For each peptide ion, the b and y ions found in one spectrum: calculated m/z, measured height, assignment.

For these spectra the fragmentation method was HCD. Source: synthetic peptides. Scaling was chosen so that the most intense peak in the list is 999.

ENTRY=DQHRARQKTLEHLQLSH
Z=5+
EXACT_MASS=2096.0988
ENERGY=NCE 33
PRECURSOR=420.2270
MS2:
(156.077, 999) "y1+",
(243.109, 260) "y2+",
(244.093, 20) "b2+",
(299.171, 70) "y5++",
(326.179, 10) "y8+++",
(356.193, 190) "y3+",
(359.861, 20) "y9+++",
(367.701, 110) "y6++",
(374.536, 30) "b9+++",
(382.699, 20) "b6++",
(412.230, 20) "b10+++",
(432.222, 40) "y7++",
(445.246, 30) "y11+++",
(446.728, 10) "b7++",
(455.244, 40) "b11+++",
(484.251, 110) "y4+",
(488.764, 70) "y8++",
(500.931, 300) "b12+++",
(510.776, 70) "b8++",
(538.625, 70) "b13+++",
(539.288, 60) "y9++",
(581.312, 50) "b14+++",
(597.336, 80) "y5+",
(603.336, 10) "y10++",
(617.842, 20) "b10++",
(682.363, 80) "b11++",
(750.893, 50) "b12++",
(807.435, 10) "b13++"
END

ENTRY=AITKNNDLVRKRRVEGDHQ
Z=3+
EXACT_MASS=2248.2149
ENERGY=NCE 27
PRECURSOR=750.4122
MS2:
(147.076, 90) "y1+",
(185.128, 60) "b2+",
(284.135, 689) "y2+",
(456.184, 40) "y4+",
(746.926, 230) "y12++",
(757.384, 70) "b7+",
(783.471, 10) "b13++",
(804.440, 20) "y13++",
(833.005, 20) "b14++",
(861.461, 20) "y14++",
(897.526, 60) "b15++",
(918.483, 100) "y15++",
(982.530, 50) "y16++",
(983.551, 999) "b17++",
(1033.054, 160) "y17++",
(1052.080, 60) "b18++"
END

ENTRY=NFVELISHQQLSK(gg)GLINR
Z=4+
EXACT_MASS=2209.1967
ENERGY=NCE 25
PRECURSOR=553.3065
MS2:
(175.119, 70) "y1+",
(262.119, 310) "b2+",
(289.162, 70) "y2+",
(361.187, 140) "b3+",
(402.246, 140) "y3+",
(407.748, 70) "y6++",
(451.264, 90) "y7++",
(498.943, 70) "y12+++",
(507.806, 50) "y8++",
(536.637, 120) "y13+++",
(546.958, 110) "b13+++",
(572.352, 340) "y5+",
(574.332, 250) "y14+++",
(603.314, 30) "b5+",
(617.346, 480) "y15+++",
(635.865, 80) "y10++",
(650.369, 999) "y16+++",
(679.369, 50) "b17+++",
(699.392, 200) "y17+++",
(704.394, 150) "y11++",
(716.398, 100) "b6+",
(747.910, 230) "y12++",
(804.452, 120) "y13++",
(860.995, 210) "y14++",
(901.521, 100) "y7+",
(925.516, 100) "y15++"
END

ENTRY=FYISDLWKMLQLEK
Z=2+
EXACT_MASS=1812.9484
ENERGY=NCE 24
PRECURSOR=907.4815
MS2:
(147.113, 170) "y1+",
(276.155, 350) "y2+",
(311.139, 999) "b2+",
(389.239, 440) "y3+",
(424.223, 110) "b3+",
(517.298, 340) "y4+",
(626.282, 400) "b5+",
(630.382, 300) "y5+",
(695.874, 539) "y11++",
(739.366, 150) "b6+",
(752.416, 999) "y12++",
(761.423, 370) "y6+",
(833.947, 170) "y13++",
(889.518, 539) "y7+",
(925.445, 170) "b7+",
(1075.597, 779) "y8+",
(1188.681, 340) "y9+",
(1303.708, 170) "y10+",
(1390.740, 460) "y11+",
(1425.724, 100) "b11+",
(1503.824, 150) "y12+",
(1538.808, 100) "b12+"
END